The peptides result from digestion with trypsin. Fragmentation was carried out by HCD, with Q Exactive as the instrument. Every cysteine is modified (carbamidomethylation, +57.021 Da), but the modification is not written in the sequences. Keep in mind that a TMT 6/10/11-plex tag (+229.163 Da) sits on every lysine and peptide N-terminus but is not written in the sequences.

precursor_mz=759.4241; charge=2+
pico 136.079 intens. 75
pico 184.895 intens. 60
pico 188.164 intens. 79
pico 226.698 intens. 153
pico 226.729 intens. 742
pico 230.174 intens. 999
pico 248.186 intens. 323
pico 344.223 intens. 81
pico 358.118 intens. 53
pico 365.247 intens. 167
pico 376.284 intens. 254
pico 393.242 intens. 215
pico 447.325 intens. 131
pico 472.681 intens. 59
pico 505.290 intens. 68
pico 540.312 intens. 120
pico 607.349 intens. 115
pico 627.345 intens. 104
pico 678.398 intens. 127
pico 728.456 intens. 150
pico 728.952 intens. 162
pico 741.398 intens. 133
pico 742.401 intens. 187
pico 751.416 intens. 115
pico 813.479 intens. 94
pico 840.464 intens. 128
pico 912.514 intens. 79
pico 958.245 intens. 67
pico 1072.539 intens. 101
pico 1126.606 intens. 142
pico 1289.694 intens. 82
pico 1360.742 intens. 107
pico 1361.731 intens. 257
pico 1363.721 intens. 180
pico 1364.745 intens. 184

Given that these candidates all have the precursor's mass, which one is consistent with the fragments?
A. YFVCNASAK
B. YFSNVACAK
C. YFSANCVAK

B, which is YFSNVACAK.

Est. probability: 99%
Assignments:
136.079	immonium Y
230.174	tag ion
365.247	a1
376.284	y1
393.242	b1
447.325	y2
540.312	b2
607.349	y3
627.345	b3
678.398	y4
741.398	b4
840.464	b5